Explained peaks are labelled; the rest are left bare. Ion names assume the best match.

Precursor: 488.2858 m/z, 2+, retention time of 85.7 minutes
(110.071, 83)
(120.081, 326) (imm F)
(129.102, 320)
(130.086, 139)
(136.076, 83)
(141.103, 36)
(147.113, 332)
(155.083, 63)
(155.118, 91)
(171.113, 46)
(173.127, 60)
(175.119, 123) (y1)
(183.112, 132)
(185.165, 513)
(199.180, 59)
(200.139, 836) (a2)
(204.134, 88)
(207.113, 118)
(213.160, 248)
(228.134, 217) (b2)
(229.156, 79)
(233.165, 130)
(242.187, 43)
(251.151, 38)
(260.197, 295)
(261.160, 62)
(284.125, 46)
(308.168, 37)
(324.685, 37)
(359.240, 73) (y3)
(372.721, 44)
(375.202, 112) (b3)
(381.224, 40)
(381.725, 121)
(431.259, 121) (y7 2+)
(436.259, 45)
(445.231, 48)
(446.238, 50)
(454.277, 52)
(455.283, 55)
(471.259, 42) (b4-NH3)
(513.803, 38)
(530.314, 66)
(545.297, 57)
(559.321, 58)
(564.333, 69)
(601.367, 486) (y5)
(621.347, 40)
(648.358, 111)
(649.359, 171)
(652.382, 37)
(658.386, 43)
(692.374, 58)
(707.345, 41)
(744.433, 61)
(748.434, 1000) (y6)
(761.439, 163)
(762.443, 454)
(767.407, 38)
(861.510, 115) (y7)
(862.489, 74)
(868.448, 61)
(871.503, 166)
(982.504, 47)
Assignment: NLFLEALR
Posterior probability: 0.90
Modifications: none; Elemental formula: C45H74N12O12; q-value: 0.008; Protein: Apoptosis-associated speck-like protein containing a CARD (Pycard, Q8CHK8); Species: Rattus norvegicus

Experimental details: Species: Rattus norvegicus. Experimental condition: strain: BXH6 recombinant inbred; material: liver; genotype: wild type. Protease for the digest: trypsin. Fragmentation by HCD; spectra measured on Orbitrap Exploris 480.